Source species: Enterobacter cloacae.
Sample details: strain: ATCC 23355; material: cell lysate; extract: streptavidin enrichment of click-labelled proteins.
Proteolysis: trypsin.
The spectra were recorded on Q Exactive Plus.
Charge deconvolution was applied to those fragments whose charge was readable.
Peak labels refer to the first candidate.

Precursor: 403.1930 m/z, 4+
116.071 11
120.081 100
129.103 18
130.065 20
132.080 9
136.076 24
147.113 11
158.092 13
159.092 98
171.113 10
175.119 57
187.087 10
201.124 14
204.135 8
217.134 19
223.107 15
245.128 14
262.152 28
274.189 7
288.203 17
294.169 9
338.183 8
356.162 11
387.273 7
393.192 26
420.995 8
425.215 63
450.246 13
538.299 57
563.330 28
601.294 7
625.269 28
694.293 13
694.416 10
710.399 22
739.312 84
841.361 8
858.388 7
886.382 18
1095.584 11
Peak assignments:
mz,ion
120.081,imm F
159.092,imm W
739.312,b6
425.215,y3
538.299,y4
175.119,y1
625.269,b5
136.076,imm Y
886.382,b7
201.124,internal LS
158.092,y1-NH3
294.169,b2
338.183,y2
858.388,a7
Peptide call: RHTDDNFWLSYR [0.99]
Chemical formula: C72H100N22O21 | Error: -0.3 ppm | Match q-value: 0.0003 | Neutral mass: 1608.743 Da